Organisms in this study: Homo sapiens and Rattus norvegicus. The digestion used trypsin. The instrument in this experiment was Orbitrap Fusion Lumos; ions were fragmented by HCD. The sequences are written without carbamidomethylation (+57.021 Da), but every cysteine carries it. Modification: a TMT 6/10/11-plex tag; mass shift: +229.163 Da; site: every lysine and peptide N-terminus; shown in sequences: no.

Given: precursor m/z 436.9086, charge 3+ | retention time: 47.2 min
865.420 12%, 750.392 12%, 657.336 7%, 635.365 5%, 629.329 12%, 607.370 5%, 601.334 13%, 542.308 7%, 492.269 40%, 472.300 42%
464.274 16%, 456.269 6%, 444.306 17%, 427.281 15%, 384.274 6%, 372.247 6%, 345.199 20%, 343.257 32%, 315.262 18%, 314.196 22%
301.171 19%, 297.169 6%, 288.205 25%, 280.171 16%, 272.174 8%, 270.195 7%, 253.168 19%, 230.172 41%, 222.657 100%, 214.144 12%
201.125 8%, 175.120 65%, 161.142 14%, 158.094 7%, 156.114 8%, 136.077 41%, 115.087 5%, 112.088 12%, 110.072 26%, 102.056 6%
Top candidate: LEYDDLRR
Match confidence: confident, 99%
Modifications: only the fixed ones | Elemental formula: C54[13C]4H94N15[15N]O18 | Precursor mass error: +0.2 ppm | Bond coverage: 6 of 7 | Order not fixed by the main ion series: L6-R7
Annotation:
| m/z | ion |
|---|---|
| 102.056 | imm. E |
| 112.088 | imm. R-NH3 |
| 136.077 | imm. Y |
| 158.094 | y1-NH3 |
| 175.120 | y1 |
| 214.144 | y3-NH3++ |
| 222.657 | y3++ |
| 230.172 | intact tag |
| 270.195 | LR internal |
| 280.171 | y4++ |
| 314.196 | y2-NH3 |
| 315.262 | a1 |
| 343.257 | b1 |
| 427.281 | y3-NH3 |
| 444.306 | y3 |
| 472.300 | b2 |
| 542.308 | y4-NH3 |
| 607.370 | a3 |
| 635.365 | b3 |
| 657.336 | y5-NH3 |
| 750.392 | b4 |
| 865.420 | b5 |